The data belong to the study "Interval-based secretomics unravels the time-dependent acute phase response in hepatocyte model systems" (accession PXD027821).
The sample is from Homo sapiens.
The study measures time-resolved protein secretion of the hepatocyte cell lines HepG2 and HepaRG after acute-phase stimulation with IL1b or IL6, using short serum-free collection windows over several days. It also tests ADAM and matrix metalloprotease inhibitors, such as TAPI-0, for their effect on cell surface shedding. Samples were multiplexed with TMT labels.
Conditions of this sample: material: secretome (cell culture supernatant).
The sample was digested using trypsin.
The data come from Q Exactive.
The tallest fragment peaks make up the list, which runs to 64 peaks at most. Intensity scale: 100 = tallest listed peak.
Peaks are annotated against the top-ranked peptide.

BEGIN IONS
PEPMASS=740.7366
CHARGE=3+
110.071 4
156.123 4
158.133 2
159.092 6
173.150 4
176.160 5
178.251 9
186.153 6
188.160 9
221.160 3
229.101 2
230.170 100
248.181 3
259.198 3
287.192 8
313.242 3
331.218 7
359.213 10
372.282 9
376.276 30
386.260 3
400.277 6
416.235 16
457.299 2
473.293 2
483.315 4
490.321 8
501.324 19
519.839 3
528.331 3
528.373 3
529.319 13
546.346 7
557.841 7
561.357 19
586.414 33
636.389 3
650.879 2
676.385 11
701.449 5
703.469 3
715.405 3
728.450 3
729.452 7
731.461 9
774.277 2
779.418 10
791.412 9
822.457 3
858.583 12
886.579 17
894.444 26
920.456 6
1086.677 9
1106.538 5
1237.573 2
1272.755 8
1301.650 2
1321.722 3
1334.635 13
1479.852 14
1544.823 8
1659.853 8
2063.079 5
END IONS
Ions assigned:
- 230.170: whole tag
- 376.276: y1
- 561.357: y3
- 501.324: a3
- 886.579: b4
- 416.235: b2
- 1334.635: y9
- 529.319: b3
- 858.583: a4
- 676.385: y4
- 359.213: b1
- 791.412: y5
- 490.321: y2
- 1659.853: b10
- 1544.823: b9
- 557.841: b6^2
- 331.218: a1
- 920.456: y6
- 159.092: Imm-W
- 1106.538: y7
- 483.315: b5-18^2
- 715.405: b8^2
- 528.373: int(GIK(+229.16))
- 1237.573: y8
- 650.879: b7^2
- 473.293: y2-17
- 774.277: int(PMWEDD)
Best hit: (+229.16)-EGIK(+229.16)PMWEDDANK(+229.16) - 99%
PTMs: a TMT 6/10/11-plex tag on the N-terminus, a TMT 6/10/11-plex tag on K4 and a TMT 6/10/11-plex tag on K13; Molecular formula: C90[13C]12H161N20[15N]3O29S; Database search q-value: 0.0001; Species: Homo sapiens